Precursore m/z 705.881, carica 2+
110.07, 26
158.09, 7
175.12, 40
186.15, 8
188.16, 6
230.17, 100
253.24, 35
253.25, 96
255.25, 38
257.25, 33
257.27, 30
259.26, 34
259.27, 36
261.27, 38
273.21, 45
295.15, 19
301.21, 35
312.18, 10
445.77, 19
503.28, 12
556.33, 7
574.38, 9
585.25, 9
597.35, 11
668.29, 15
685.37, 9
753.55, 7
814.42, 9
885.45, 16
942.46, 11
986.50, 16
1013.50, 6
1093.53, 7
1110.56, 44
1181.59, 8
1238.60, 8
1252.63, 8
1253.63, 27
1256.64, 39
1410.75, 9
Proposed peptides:
#1 [TMT6plex]-APASEEATIHR (near certain, 99%)
Mods: a TMT 6/10/11-plex tag on the N-terminus
Molecular formula: C57[13C]4H100N17[15N]O20
Cleavages seen: 10 of 10
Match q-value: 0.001
Observed mass: 1409.747 Da
Stretches of unproven order: none
Fragment ions:
mz,ion
175.12,y1+
312.18,y2+
597.35,y5+
942.46,y8+
1013.50,y9+
1110.56,y10+
301.21,b1+
556.33,b4+
685.37,b5+
814.42,b6+
885.45,b7+
986.50,b8+
158.09,y1-NH3+
295.15,y2-NH3+
1093.53,y10-NH3+
273.21,a1+
1410.75,precursor+
585.25,int(PASEEA)
110.07,immonium H
230.17,intact tag

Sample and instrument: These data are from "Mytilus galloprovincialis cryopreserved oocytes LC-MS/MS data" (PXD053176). Sample: Mytilus galloprovincialis. Protein extraction, acetone precipitation, TCEP reduction, iodoacetamide alkylation, trypsin digestion, TMT10plex labelling, multiplexing and pre-fractionation into 8 fractions; LC-ESI-MS/MS on an LTQ Orbitrap Elite. Sample conditions: material: oocytes; multiplexed conditions: seawater control, DMSO 1.5 M, ethylene glycol 1.5 M, each cryoprotectant with flash freezing or monitored slow freezing; fraction: 1. Enzyme: trypsin. Tandem mass spectra were obtained on LTQ Orbitrap Elite.